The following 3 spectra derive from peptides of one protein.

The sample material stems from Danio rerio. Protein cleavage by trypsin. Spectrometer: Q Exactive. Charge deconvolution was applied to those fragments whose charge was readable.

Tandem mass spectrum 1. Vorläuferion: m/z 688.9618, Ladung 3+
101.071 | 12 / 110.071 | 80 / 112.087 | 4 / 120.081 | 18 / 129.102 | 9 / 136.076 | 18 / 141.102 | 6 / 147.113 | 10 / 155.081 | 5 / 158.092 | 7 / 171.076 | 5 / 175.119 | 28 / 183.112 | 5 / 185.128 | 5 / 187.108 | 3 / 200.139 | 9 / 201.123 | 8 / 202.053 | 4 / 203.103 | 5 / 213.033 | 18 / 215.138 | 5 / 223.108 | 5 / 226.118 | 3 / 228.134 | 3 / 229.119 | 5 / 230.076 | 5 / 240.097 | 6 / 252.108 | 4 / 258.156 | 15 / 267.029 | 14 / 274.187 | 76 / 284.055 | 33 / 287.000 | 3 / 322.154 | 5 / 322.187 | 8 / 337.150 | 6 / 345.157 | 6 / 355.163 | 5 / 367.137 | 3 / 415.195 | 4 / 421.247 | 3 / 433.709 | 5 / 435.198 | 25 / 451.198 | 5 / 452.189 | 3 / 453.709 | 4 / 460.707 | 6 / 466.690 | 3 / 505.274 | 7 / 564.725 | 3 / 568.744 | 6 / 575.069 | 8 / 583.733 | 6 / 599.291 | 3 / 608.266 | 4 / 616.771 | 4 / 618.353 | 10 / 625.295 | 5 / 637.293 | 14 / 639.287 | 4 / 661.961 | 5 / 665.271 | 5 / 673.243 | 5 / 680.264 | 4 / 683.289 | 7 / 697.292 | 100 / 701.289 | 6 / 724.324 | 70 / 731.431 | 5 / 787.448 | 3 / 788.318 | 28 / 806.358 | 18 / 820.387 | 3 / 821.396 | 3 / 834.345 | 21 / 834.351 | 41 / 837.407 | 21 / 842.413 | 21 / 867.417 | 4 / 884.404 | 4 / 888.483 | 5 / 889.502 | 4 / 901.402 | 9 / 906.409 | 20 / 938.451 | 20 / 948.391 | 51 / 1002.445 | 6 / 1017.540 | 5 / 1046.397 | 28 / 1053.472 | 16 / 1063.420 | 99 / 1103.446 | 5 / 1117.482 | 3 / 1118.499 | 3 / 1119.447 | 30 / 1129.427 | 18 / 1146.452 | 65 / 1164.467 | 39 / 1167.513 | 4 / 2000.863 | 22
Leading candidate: RYDFDHNDTISSYEM(ox)R, 99%
Ions assigned: imm(H) (110.07) | imm(R-NH3) (112.09) | imm(F) (120.08) | imm(Y) (136.08) | y1-NH3+ (158.09) | y1+ (175.12) | internal IS-H2O (183.11) | internal IS (201.12) | internal TI (215.14) | internal ND (230.08) | internal HN (252.11) | y2-CH4SO+ (258.16) | y2+ (322.15) | internal DHN (367.14) | b3+ (435.20) | y3+ (451.20) | y5-CH4SO+ (637.29) | b10++ (639.29) | b5-NH3+ (680.26) | prec-NH3+++ (683.29) | b5+ (697.29) | y5+ (701.29) | y6-CH4SO+ (724.32) | y6+ (788.32) | a6+ (806.36) | b6+ (834.35) | y7-CH4SO+ (837.41) | y7+ (901.40) | y8-CH4SO+ (938.45) | b7+ (948.39) | y8+ (1002.45) | b8-NH3+ (1046.40) | b8+ (1063.42) | y9+ (1117.48) | b9-H2O+ (1146.45) | b9+ (1164.47)

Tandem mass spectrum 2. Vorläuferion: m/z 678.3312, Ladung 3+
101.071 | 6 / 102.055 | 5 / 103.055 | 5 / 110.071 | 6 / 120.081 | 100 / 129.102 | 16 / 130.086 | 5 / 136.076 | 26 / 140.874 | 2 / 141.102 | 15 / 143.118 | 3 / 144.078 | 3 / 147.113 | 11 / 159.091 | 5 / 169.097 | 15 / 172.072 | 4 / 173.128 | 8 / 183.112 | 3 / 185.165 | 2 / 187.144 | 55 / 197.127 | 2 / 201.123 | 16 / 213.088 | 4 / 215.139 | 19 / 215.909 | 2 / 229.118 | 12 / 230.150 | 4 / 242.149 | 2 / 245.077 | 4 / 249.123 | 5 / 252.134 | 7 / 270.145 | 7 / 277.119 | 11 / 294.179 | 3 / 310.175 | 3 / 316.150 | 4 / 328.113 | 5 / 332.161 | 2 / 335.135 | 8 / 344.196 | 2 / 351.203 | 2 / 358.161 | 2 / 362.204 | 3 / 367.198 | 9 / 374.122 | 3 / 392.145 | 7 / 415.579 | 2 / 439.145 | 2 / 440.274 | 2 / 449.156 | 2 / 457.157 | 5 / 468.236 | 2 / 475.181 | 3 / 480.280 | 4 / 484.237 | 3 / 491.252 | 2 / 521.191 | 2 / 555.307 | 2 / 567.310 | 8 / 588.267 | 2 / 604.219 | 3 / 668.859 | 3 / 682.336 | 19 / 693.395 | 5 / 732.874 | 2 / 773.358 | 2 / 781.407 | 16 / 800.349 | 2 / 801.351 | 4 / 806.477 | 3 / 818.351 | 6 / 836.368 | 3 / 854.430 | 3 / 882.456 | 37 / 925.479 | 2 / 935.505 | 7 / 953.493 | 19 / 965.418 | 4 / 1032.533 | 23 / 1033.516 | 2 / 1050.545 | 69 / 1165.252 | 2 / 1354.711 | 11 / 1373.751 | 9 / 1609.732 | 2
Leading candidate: TLFEDETFPATVDSLGYK, 99%
Ions assigned: imm(E) (102.06) | imm(F) (120.08) | y1-H2O+ (129.10) | y1-NH3+ (130.09) | imm(Y) (136.08) | internal PA-CO (141.10) | y1+ (147.11) | internal PA (169.10) | internal TV-CO (173.13) | internal TV-H2O (183.11) | a2+ (187.14) | b2-H2O+ (197.13) | internal TV (201.12) | b2+ (215.14) | internal ED (245.08) | internal TF (249.12) | internal PAT-H2O (252.13) | internal PAT (270.15) | internal FE (277.12) | y2+ (310.18) | internal TVD (316.15) | b3-H2O+ (344.20) | b3+ (362.20) | y3+ (367.20) | internal FED (392.15) | y4+ (480.28) | internal PATVD (484.24) | b4+ (491.25) | internal FEDE (521.19) | y5+ (567.31) | b5-H2O+ (588.27) | y6+ (682.34) | y7+ (781.41) | b7-H2O+ (818.35) | b7+ (836.37) | y8+ (882.46) | y9+ (953.49) | b8-H2O+ (965.42) | y10-H2O+ (1032.53) | y10-NH3+ (1033.52) | y10+ (1050.55)

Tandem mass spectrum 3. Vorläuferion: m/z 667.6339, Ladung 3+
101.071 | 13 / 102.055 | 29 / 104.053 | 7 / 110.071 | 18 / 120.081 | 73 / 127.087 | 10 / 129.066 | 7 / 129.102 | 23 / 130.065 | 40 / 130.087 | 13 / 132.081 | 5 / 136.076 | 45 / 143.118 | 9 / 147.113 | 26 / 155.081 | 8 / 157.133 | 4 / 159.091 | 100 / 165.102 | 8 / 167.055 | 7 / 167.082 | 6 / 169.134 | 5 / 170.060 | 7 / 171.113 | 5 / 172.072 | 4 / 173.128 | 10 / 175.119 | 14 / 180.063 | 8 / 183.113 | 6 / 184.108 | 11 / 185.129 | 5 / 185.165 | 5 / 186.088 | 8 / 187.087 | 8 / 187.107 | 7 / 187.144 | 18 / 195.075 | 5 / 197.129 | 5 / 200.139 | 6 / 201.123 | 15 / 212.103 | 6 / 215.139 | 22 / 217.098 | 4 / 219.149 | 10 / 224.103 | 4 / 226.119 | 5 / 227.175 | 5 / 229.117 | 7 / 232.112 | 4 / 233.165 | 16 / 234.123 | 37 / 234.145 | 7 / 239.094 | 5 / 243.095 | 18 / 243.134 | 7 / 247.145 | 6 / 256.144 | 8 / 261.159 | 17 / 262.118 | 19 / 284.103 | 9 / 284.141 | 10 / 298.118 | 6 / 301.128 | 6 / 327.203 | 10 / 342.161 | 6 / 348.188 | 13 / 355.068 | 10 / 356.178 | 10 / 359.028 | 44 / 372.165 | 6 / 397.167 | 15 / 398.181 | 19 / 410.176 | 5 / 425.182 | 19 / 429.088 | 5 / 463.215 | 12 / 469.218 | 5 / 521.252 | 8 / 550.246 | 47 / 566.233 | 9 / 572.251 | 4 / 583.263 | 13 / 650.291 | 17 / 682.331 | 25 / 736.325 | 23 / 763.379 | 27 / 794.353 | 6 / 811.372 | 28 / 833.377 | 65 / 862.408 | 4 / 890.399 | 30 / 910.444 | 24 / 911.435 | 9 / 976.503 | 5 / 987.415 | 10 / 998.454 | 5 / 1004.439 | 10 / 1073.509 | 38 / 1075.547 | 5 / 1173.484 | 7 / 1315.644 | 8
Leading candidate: NPWGQVEWNGPWSDNSK, 99%
Ions assigned: imm(Q) (101.07) | imm(E) (102.06) | y1-H2O+ (129.10) | y1-NH3+ (130.09) | y1+ (147.11) | imm(W) (159.09) | a2+ (184.11) | b2-NH3+ (195.08) | b2+ (212.10) | y4++ (232.11) | y2+ (234.15) | y3+ (348.19) | internal WGQ (372.17) | b3+ (398.18) | y4+ (463.22) | internal PWGQ (469.22) | y5+ (550.25) | b5-NH3+ (566.23) | b5+ (583.26) | b6+ (682.33) | y6+ (736.33) | b7-NH3+ (794.35) | b7+ (811.37) | y7+ (833.38) | y8+ (890.40) | y9-NH3+ (987.42) | y9+ (1004.44)

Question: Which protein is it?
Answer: Calpain-3 (capn3a, A0A8M6Z1H5).

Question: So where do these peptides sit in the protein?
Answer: TLFEDETFPATVDSLGYK (49-66), NPWGQVEWNGPWSDNSK (294-310), RYDFDHNDTISSYEMR (637-652).

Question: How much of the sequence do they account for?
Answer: 51 of 733 residues covered (7%).